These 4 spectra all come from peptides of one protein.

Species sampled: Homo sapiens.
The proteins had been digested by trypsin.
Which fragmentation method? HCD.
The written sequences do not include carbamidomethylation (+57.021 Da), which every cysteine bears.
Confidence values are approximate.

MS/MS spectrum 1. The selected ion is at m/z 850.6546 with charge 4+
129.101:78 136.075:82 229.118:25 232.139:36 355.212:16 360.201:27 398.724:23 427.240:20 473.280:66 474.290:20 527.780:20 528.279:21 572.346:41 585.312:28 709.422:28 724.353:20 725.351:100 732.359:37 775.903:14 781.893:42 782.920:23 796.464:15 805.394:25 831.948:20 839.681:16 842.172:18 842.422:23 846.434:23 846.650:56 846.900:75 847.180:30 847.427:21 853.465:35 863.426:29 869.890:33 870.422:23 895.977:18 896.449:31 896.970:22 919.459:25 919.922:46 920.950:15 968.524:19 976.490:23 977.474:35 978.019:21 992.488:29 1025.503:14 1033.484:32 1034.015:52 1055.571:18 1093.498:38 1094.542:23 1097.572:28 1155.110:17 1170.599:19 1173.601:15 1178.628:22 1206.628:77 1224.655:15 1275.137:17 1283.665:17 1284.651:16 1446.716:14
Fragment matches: 232.139 [y2 +GR], 360.201 [y3 +Q], 473.280 [y4 +L], 572.346 [y5 +V], 709.422 [y6 +H], 355.212 [y6(2+)], 398.724 [y7(2+) +S], 853.465 [y8 +G], 427.240 [y8(2+)], 527.780 [y10(2+) +SN], 869.890 [y15(2+)], 1033.484 [y18(2+) +DIV], 732.359 [b6], 1093.498 [b9 +MET], 725.351 [b12(2+) +LKD], 781.893 [b13(2+) +I], 977.474 [b16(2+) +VEY], 136.075 [imm. Y], 528.279 [y10(2+)+i]
Top hit: AREDIFMETLKDIVEYYNDSNGSHVLQGR 0.90

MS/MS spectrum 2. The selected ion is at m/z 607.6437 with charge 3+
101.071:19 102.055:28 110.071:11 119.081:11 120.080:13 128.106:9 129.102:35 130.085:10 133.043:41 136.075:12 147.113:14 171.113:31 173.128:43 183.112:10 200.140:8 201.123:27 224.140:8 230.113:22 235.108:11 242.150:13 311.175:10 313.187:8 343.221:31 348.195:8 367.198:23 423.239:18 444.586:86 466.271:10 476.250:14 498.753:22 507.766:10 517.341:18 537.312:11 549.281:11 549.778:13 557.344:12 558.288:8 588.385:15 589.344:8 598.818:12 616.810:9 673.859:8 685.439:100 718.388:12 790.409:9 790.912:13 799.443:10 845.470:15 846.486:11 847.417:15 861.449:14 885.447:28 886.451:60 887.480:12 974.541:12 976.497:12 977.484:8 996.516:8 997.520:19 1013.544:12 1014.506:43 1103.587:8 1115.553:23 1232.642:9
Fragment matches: 147.113 [y1 +K], 517.341 [y4 +TLR], 588.385 [y5 +A], 685.439 [y6 +P], 343.221 [y6(2+)], 845.470 [y7 +C], 423.239 [y7(2+)], 616.810 [y10(2+) +EEE], 242.150 [b2 +(+42.01)-AK], 313.187 [b3 +A], 476.250 [b4 +Y], 589.344 [b5 +L], 718.388 [b6 +E], 847.417 [b7 +E], 129.102 [y1-18], 130.085 [y1-17], 200.140 [y3-17(2+)], 224.140 [b2-18], 230.113 [b4-17(2+)], 348.195 [internal AYL], 102.055 [imm. E], 133.043 [imm. C(cam)], 136.075 [imm. Y]
Top hit: (+42.01)-AKAYLEEECPATLRK 0.99

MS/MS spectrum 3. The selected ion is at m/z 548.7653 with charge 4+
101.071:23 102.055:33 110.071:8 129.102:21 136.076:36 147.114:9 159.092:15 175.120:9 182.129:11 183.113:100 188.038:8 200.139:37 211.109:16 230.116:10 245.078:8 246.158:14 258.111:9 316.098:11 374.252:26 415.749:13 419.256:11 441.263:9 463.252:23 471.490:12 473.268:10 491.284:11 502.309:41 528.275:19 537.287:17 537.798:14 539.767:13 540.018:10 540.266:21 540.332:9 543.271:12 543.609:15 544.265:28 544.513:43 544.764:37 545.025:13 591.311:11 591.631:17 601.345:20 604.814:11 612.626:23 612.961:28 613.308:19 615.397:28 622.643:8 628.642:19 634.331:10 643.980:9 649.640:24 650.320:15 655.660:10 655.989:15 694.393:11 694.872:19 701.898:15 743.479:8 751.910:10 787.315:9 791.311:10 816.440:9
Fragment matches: 175.120 [y1 +R], 246.158 [y2 +A], 374.252 [y3 +K], 502.309 [y4 +Q], 615.397 [y5 +L], 415.749 [y7(2+) +SQ], 473.268 [y8(2+) +D], 537.287 [y9(2+) +Q], 601.345 [y10(2+) +K], 463.252 [y11(3+) +W], 612.626 [y15(3+)], 649.640 [b16(3+)], 528.275 [y9-18(2+)], 211.109 [b2-17], 101.071 [a1], 200.139 [a2], 544.265 [precursor-18(4+)], 544.513 [precursor-17(4+)], 102.055 [imm. E], 159.092 [imm. W], 544.764 [precursor-17(4+)+i], 612.961 [y15(3+)+i]
Top hit: QVEGM(+15.99)EDWKQDSQLQKAR 0.99

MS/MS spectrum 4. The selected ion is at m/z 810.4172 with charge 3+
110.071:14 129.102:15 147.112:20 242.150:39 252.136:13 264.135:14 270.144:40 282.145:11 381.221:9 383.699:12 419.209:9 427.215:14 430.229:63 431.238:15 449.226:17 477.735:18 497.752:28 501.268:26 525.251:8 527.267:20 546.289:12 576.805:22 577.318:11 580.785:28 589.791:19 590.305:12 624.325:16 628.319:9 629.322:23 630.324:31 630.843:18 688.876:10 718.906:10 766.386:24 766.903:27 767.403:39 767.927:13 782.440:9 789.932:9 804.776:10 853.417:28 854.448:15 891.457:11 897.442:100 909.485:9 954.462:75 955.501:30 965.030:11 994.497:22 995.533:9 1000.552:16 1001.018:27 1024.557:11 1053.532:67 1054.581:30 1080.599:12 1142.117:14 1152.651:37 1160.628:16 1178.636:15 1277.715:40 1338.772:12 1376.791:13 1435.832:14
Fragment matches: 147.112 [y1 +K], 430.229 [y4 +PGE], 501.268 [y5 +A], 629.322 [y6 +Q], 766.386 [y7 +H], 383.699 [y7(2+)], 853.417 [y8 +S], 427.215 [y8(2+)], 954.462 [y9 +T], 477.735 [y9(2+)], 1053.532 [y10 +V], 527.267 [y10(2+)], 576.805 [y11(2+) +V], 766.903 [y15(2+)], 270.144 [b2 +(+42.01)-NI], 897.442 [b7], 449.226 [b7(2+)], 994.497 [b8 +P], 497.752 [b8(2+)], 589.791 [b10(2+) +PS], 129.102 [y1-18], 252.136 [b2-18], 580.785 [b10-18(2+)], 630.324 [b11-18(2+)], 242.150 [a2], 264.135 [internal PPS-18], 282.145 [internal PPS], 110.071 [imm. H], 767.403 [y15(2+)+i]
Top hit: (+42.01)-NILDRQDPPSVVVTSHQAPGEK 0.99

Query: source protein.
Zinc-alpha-2-glycoprotein (AZGP1, P25311).

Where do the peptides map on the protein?
QVEGMEDWKQDSQLQKAR (76-93), AREDIFMETLKDIVEYYNDSNGSHVLQGR (92-120), AKAYLEEECPATLRK (178-192), NILDRQDPPSVVVTSHQAPGEK (199-220).

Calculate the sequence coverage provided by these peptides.
28% (82 of 298 residues).